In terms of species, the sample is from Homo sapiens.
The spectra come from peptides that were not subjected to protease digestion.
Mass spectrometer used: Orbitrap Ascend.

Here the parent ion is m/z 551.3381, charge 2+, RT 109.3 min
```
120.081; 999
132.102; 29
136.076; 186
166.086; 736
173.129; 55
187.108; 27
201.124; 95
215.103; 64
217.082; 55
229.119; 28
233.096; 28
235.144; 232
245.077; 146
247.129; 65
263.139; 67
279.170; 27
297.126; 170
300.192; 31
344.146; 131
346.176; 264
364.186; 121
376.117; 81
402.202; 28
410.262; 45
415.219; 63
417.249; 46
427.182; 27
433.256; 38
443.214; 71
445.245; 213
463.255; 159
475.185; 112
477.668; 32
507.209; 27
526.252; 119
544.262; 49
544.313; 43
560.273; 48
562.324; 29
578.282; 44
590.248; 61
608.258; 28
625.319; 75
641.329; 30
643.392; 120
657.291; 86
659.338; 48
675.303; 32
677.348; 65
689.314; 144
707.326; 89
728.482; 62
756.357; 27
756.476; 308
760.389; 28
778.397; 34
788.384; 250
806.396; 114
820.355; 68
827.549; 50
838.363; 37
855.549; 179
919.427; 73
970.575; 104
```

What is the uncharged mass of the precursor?
First m/z − 1.00728, then × 2: 1100.662 Da.

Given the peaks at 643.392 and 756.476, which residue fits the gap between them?
Gap 113.084: leucine or isoleucine (L/I), residue mass 113.084.

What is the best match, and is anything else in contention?
RYIPLIVDI
Match confidence: confident
Alternative assignments: none

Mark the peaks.
132.102: y_1, 136.076: Y immonium, 229.119: y_2-H2O, 247.129: y_2, 433.256: b_3, 643.392: b_5, 728.482: a_6, 756.476: b_6, 827.549: a_7, 855.549: b_7, 970.575: b_8
Looks chimeric with: VYTVVDEMF (2+, m/z 551.76): 166.086: y_1, 263.139: b_2, 297.126: y_2, 364.186: b_3, 463.255: b_4, 562.324: b_5, 677.348: b_6, 806.396: b_7